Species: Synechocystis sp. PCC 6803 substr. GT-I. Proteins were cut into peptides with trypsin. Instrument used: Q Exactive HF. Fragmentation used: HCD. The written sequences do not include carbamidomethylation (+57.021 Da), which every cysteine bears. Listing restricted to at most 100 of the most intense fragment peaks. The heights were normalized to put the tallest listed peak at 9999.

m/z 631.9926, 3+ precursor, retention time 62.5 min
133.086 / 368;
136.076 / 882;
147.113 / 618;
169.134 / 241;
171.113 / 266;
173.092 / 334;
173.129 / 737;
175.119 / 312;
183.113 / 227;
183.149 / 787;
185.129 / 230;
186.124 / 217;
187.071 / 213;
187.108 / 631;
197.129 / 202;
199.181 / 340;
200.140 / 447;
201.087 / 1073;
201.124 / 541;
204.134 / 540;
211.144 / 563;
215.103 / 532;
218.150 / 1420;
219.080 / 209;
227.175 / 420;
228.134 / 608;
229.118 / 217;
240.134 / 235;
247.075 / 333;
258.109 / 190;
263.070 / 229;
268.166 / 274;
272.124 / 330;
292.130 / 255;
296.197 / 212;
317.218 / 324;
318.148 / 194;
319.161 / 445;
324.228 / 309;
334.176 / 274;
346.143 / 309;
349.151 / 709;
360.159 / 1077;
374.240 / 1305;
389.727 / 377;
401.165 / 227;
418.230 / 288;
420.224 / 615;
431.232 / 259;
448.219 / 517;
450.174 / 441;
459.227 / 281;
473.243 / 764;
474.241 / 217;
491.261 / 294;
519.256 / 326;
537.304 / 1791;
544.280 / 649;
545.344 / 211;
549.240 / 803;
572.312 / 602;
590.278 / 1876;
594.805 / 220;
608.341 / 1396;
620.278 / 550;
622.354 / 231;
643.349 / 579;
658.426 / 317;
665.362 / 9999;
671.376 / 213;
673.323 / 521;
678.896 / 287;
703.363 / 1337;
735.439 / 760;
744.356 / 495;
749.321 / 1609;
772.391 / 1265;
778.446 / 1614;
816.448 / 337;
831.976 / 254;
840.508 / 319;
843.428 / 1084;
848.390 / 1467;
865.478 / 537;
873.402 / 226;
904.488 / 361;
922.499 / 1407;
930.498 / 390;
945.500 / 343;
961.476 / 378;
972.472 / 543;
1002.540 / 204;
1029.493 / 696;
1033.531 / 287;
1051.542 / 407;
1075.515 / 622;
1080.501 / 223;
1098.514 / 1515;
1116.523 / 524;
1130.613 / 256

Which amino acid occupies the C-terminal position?
Residue: lysine (K).

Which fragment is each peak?
147.113 y1 | 218.150 y2 | 317.218 y3 | 374.240 y4 | 537.304 y5 | 608.341 y6 | 665.362 y7 | 778.446 y8 | 389.727 y8^2 | 865.478 y9 | 922.499 y10 | 1051.542 y11 | 215.103 b2 | 346.143 b3 | 459.227 b4 | 572.312 b5 | 643.349 b6 | 772.391 b7 | 843.428 b8 | 972.472 b9 | 1029.493 b10 | 1116.523 b11 | 200.140 y2-H2O | 201.124 y2-NH3 | 904.488 y10-H2O | 1033.531 y11-H2O | 1098.514 b11-H2O | 187.108 a2 | 318.148 a3 | 431.232 a4 | 171.113 internal-LG | 173.092 internal-AE-CO | 185.129 internal-LA | 187.071 internal-EG | 199.181 internal-LL-CO | 201.087 internal-AE | 219.080 internal-N[+0.9840]M-CO | 227.175 internal-LL | 228.134 internal-GVA | 247.075 internal-N[+0.9840]M | 258.109 internal-AEG | 272.124 internal-AEA | 292.130 internal-GAY | 349.151 internal-GAYG | 360.159 internal-N[+0.9840]ML | 401.165 internal-AEAE | 473.243 internal-N[+0.9840]MLL | 136.076 immonium Y

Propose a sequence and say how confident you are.
1) VN[+0.9840]MLLAEAEGSLGAYGVAK (98%)